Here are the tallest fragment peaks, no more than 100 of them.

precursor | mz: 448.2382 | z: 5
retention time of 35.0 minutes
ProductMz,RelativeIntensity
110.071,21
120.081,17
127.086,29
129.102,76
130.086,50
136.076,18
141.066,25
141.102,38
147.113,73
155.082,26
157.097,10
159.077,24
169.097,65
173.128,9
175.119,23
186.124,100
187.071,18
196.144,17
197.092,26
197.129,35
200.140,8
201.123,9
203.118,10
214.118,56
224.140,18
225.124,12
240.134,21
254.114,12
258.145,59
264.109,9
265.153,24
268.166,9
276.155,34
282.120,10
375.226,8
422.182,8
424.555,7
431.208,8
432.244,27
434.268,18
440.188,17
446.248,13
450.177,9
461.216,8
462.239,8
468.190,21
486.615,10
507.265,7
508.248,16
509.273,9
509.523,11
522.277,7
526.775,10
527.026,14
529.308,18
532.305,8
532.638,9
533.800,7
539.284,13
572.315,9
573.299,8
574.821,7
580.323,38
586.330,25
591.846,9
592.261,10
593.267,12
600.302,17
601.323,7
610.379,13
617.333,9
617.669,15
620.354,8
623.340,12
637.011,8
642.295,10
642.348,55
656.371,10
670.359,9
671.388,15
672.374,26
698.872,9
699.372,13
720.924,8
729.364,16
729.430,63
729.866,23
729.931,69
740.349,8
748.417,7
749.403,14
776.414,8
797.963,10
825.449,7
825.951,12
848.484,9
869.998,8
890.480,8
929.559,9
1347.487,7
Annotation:
- y1, 147.113
- y2, 276.155
- y3, 375.226
- y4, 432.244
- y5, 529.308
- y5^2+, 265.153
- y6, 586.330
- y7, 749.403
- y13^3+, 486.615
- y14^3+, 532.305
- y16^3+, 580.323
- y17^3+, 623.340
- y18^3+, 642.348
- b2, 214.118
- y1-H2O, 129.102
- y1-NH3, 130.086
- y2-H2O, 258.145
- y12-NH3^2+, 672.374
- b2-NH3, 197.092
- a2, 186.124
- int(GSH-H2O), 264.109
- int(GSH), 282.120
- immonium H, 110.071
- immonium Y, 136.076
- y14^3+ iso1, 532.638
Peptide matches:
  VNVGEGSHPERVKVYGPGVEK [high]
Elemental formula: C98H157N29O31; Calculated mass: 2236.1600 Da; Mass error: -2.4 ppm; Backbone bonds with an ion: 13 of 20; Protein: Filamin-C (FLNC, Q14315); Residues: 756-776; Observed mass: 2236.155 Da; Residues whose order the peaks leave open: V1-N2, G6-S7, P9-V14

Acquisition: The sample was sourced from Homo sapiens. Recorded for this sample: clinical group: histologically normal; time: adult; material: gallbladder; extract: SDS-PAGE gel protein fractionation; method: gel fractionation, LTQ Orbitrap Elite; fraction: 06. Proteins were digested with trypsin. Spectra were acquired by HCD fragmentation.